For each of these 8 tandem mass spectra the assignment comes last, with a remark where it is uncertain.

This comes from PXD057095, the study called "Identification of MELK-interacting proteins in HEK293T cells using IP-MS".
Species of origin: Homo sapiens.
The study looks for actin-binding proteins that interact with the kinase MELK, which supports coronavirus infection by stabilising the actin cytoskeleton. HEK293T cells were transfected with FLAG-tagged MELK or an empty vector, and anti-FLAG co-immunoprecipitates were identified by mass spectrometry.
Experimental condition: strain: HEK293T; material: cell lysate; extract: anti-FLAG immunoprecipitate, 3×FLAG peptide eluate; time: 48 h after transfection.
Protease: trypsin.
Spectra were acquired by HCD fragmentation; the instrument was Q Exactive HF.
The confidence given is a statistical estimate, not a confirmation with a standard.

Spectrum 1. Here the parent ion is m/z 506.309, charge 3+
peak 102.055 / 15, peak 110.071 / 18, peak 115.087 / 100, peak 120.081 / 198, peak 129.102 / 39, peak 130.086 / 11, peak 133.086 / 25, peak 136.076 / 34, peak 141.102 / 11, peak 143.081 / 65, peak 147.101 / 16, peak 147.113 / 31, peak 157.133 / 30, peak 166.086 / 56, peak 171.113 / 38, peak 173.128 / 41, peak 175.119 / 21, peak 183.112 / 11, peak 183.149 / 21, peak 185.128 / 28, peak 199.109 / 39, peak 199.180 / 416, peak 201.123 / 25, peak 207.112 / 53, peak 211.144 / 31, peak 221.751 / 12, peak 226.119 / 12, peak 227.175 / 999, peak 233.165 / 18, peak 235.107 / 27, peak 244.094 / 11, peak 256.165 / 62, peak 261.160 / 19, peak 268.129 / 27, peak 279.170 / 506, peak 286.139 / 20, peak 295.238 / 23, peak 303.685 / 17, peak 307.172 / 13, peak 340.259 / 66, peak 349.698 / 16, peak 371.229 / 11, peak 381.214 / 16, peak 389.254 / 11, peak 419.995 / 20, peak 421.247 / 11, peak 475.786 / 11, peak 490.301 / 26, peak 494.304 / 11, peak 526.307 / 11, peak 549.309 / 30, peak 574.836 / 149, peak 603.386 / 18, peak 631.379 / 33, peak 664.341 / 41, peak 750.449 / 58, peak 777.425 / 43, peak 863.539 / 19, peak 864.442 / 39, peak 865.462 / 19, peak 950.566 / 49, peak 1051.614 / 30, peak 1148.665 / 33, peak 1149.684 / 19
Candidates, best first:
1. AAILPTSIFLTNKK (confidence 99%)
Peak assignments: 115.087 [a2], 120.081 [F immonium], 129.102 [y1-H2O], 130.086 [y1-NH3], 143.081 [b2], 147.113 [y1], 256.165 [b3], 268.129 [internal-PTS-H2O], 286.139 [internal-PTS], 389.254 [y3], 475.786 [y8 2+], 490.301 [y4], 526.307 [y9 2+], 574.836 [y10 2+], 603.386 [y5], 631.379 [y11 2+], 750.449 [y6], 863.539 [y7], 950.566 [y8], 1051.614 [y9], 1148.665 [y10]

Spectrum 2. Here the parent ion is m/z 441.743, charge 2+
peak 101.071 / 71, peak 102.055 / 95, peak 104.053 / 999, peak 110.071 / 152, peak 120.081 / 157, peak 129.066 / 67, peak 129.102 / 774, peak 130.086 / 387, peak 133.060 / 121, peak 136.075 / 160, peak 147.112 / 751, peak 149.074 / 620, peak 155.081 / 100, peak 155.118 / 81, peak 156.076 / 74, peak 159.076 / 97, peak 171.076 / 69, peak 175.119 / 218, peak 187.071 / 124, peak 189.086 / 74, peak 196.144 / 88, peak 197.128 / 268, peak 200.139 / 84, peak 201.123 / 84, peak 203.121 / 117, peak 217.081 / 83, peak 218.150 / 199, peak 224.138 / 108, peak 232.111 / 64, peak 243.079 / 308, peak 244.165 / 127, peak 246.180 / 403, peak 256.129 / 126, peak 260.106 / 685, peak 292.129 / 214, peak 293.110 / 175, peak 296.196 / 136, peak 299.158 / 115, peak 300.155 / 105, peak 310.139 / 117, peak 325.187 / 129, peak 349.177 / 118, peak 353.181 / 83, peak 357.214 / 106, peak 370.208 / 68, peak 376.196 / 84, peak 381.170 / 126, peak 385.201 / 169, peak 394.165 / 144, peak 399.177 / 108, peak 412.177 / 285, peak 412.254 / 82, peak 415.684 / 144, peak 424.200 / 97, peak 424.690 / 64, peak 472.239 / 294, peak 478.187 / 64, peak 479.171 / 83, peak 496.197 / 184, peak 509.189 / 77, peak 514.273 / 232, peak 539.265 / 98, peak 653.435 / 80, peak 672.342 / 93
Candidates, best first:
1. EVAATVHR (confidence 50%)
Peak assignments: 102.055 [a1], 110.071 [H immonium], 175.119 [y1], 201.123 [a2], 300.155 [b3], 353.181 [b4-H2O], 472.239 [b5]

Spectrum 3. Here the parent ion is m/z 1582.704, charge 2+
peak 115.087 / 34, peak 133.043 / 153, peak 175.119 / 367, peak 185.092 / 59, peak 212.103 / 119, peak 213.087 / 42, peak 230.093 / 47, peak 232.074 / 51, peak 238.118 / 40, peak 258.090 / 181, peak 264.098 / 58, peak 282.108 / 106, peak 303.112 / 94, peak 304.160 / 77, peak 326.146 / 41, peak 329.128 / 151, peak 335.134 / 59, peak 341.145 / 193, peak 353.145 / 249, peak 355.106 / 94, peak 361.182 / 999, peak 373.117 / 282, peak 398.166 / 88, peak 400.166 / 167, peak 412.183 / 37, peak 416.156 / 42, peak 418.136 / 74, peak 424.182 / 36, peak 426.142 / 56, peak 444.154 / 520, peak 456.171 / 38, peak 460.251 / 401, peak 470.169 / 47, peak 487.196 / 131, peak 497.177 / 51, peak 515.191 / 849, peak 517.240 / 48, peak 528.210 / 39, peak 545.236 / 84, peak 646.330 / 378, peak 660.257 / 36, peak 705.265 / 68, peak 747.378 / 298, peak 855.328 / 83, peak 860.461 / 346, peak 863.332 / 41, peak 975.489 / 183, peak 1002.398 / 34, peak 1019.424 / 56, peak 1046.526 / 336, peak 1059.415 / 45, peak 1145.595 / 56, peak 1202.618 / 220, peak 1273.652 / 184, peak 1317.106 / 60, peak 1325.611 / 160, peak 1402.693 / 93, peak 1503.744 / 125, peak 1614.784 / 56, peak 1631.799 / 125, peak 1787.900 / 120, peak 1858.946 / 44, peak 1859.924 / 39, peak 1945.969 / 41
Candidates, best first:
1. DPC[Carbamidomethyl]AAPNEGFC[Carbamidomethyl]SAGVQTEAGVADLTWVGER (confidence 99%)
Peak assignments: 133.043 [C(cam) immonium], 175.119 [y1], 185.092 [a2], 212.103 [internal-PN], 213.087 [b2], 230.093 [internal-PC[Carbamidomethyl]-CO], 232.074 [internal-C[Carbamidomethyl]A], 258.090 [internal-PC[Carbamidomethyl]], 303.112 [internal-C[Carbamidomethyl]AA], 304.160 [y2], 329.128 [internal-PC[Carbamidomethyl]A], 341.145 [internal-PNE], 355.106 [b3-H2O], 361.182 [y3], 373.117 [b3], 398.166 [internal-PNEG], 400.166 [internal-PC[Carbamidomethyl]AA], 412.183 [internal-APNE], 416.156 [a4], 426.142 [b4-H2O], 444.154 [b4], 460.251 [y4], 487.196 [a5], 497.177 [b5-H2O], 515.191 [b5], 545.236 [internal-PNEGF], 646.330 [y5], 705.265 [internal-PNEGFC[Carbamidomethyl]], 747.378 [y6], 855.328 [b8], 860.461 [y7], 975.489 [y8], 1046.526 [y9], 1059.415 [b10], 1145.595 [y10], 1202.618 [y11], 1273.652 [y12], 1317.106 [y25-NH3 2+], 1325.611 [y25 2+], 1402.693 [y13], 1503.744 [y14], 1614.784 [y15-NH3], 1631.799 [y15], 1787.900 [y17], 1945.969 [y19]

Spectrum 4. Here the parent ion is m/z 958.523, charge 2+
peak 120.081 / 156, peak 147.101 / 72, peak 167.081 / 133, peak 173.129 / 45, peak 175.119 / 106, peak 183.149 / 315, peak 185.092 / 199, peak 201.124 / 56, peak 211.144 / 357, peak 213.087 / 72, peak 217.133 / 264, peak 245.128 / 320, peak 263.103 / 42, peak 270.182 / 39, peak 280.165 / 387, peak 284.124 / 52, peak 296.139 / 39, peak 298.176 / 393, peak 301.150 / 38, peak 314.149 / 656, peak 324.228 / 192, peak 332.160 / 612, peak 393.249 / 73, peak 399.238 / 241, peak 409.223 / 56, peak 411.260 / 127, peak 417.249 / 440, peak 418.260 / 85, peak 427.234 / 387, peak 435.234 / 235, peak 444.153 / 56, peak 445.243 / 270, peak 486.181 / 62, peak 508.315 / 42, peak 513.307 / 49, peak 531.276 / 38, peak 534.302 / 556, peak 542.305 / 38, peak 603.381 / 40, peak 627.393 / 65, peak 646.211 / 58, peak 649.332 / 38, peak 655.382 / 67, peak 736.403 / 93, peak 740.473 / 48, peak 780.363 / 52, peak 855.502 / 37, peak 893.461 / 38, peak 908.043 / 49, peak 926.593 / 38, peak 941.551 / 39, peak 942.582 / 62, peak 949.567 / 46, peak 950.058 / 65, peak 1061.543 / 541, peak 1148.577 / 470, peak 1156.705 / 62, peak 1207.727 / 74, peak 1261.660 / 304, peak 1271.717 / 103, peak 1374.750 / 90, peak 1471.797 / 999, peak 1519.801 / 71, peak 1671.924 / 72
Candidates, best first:
1. FPSLPILSPALMDVPYR (confidence 99%)
Peak assignments: 120.081 [F immonium], 167.081 [internal-PS-H2O], 173.129 [internal-SL-CO], 175.119 [y1], 183.149 [internal-LP-CO], 185.092 [internal-PS], 201.124 [internal-SL], 211.144 [internal-LP], 217.133 [a2], 245.128 [b2], 280.165 [internal-PSL-H2O], 298.176 [internal-PSL], 314.149 [b3-H2O], 324.228 [internal-LPI], 332.160 [b3], 411.260 [internal-SLPI], 417.249 [a4], 427.234 [b4-H2O], 435.234 [y3], 445.243 [b4], 508.315 [internal-PSLPI], 531.276 [y9 2+], 534.302 [y4], 649.332 [y5], 655.382 [b6], 736.403 [y13 2+], 780.363 [y6], 855.502 [b8], 893.461 [y7], 1061.543 [y9], 1148.577 [y10], 1261.660 [y11], 1374.750 [y12], 1471.797 [y13], 1671.924 [y15]

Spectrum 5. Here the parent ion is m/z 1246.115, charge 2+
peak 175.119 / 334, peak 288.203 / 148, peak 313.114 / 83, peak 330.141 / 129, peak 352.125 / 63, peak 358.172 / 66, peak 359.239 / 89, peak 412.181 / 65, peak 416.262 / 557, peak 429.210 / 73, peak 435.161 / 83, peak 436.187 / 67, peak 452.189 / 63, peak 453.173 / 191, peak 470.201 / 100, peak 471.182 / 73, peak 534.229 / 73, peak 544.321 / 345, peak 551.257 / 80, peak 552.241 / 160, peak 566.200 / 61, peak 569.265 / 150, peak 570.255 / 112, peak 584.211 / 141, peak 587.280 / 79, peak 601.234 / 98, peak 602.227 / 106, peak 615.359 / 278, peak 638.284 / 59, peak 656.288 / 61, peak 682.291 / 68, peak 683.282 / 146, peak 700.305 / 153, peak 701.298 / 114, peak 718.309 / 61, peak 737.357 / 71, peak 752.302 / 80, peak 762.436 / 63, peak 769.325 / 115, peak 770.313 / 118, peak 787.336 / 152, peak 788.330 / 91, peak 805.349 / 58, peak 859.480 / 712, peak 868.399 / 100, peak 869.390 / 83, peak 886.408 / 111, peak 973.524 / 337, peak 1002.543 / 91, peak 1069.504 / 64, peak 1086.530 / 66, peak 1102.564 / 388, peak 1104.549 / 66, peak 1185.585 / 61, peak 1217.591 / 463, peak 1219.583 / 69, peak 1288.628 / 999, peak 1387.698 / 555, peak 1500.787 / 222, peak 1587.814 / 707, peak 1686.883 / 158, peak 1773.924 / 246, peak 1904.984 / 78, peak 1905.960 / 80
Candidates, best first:
1. VSNGAGTMSVSLVADENPFAQGALR (confidence 99%)
Peak assignments: 175.119 [y1], 288.203 [y2], 330.141 [internal-SNGA], 358.172 [b4], 359.239 [y3], 412.181 [b5-NH3], 416.262 [y4], 429.210 [b5], 544.321 [y5], 569.265 [b7-H2O], 570.255 [b7-NH3], 587.280 [b7], 615.359 [y6], 700.305 [b8-H2O], 701.298 [b8-NH3], 787.336 [b9-H2O], 788.330 [b9-NH3], 805.349 [b9], 859.480 [y8], 886.408 [b10-H2O], 973.524 [y9], 1086.530 [b12-H2O], 1102.564 [y10], 1185.585 [b13-H2O], 1217.591 [y11], 1288.628 [y12], 1387.698 [y13], 1500.787 [y14], 1587.814 [y15], 1686.883 [y16], 1773.924 [y17]

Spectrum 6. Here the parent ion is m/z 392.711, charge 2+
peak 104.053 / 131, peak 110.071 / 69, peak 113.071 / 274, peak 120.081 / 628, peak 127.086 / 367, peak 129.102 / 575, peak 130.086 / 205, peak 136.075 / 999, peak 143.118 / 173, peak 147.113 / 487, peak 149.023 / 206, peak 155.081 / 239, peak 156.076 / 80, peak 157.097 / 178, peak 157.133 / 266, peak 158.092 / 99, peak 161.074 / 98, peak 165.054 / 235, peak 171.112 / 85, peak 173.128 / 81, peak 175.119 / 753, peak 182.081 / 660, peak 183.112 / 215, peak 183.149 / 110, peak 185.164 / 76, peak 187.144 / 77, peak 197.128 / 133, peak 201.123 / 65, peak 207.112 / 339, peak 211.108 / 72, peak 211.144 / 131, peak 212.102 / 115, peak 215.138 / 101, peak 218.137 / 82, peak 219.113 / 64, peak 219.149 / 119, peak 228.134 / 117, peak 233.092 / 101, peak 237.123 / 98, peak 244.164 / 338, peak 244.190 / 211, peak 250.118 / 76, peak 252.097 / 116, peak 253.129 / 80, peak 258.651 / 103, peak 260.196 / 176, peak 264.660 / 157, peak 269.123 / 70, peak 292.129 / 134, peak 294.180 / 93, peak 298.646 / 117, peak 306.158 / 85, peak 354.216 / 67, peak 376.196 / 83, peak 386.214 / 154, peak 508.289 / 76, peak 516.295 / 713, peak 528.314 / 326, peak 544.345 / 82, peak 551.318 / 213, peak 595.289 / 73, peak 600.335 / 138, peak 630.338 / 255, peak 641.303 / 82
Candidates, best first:
1. GPNPLMR (confidence 90%)
Peak assignments: 104.053 [M immonium], 127.086 [a2], 155.081 [b2], 158.092 [y1-NH3], 175.119 [y1], 252.097 [b3-NH3], 258.651 [y4 2+], 269.123 [b3], 306.158 [y2], 516.295 [y4], 630.338 [y5]

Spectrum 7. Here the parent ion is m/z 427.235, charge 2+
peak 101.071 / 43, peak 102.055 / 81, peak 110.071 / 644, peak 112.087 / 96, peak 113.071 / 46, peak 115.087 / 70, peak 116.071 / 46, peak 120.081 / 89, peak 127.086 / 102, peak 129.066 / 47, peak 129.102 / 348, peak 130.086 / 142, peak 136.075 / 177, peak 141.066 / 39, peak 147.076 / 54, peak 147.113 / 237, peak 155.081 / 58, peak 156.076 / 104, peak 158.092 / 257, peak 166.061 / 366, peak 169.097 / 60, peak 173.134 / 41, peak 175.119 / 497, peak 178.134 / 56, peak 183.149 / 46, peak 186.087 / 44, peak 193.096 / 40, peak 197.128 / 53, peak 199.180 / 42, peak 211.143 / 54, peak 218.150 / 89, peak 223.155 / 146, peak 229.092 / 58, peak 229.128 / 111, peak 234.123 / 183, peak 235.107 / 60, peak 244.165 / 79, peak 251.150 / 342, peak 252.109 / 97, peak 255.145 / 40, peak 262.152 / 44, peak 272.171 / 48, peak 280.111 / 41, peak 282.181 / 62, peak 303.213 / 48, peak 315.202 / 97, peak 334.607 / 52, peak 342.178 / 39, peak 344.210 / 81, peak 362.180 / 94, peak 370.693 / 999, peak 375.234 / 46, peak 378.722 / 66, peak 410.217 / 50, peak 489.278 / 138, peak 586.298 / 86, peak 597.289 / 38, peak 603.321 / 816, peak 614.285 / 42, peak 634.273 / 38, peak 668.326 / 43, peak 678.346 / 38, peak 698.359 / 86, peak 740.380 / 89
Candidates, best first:
1. IHNGEKR (confidence 98%)
Peak assignments: 102.055 [E immonium], 110.071 [H immonium], 112.087 [R-NH3 immonium], 158.092 [y1-NH3], 175.119 [y1], 223.155 [a2], 251.150 [b2], 252.109 [internal-HN], 303.213 [y2], 362.180 [y6-NH3 2+], 370.693 [y6 2+], 489.278 [y4], 586.298 [y5-NH3], 603.321 [y5], 740.380 [y6]

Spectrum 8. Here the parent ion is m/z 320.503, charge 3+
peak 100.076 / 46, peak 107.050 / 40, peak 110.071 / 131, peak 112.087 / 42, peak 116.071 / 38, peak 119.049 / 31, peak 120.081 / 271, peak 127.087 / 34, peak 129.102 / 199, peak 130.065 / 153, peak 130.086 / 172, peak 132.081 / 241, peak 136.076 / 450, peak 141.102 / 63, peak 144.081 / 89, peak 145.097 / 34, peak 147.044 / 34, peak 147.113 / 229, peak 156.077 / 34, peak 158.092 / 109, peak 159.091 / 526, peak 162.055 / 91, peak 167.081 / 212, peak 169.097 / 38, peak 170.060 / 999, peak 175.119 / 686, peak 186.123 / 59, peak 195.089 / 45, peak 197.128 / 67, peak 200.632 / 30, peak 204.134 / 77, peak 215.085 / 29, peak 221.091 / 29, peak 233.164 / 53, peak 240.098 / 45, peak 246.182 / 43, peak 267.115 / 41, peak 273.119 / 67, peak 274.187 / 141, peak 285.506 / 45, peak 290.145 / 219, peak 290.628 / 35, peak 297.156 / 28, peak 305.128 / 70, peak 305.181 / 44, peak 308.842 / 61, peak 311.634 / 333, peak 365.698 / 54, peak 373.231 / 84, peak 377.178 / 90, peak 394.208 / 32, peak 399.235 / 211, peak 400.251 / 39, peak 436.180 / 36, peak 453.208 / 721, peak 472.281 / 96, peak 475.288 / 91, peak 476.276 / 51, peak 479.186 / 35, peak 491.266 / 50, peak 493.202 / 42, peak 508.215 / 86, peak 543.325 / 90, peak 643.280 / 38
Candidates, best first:
1. ATGHEFAVK (confidence 90%)
Peak assignments: 110.071 [H immonium], 120.081 [F immonium], 129.102 [y1-H2O], 130.086 [y1-NH3], 145.097 [a2], 147.113 [y1], 246.182 [y2], 365.698 [y6 2+], 394.208 [y7 2+], 643.280 [b6]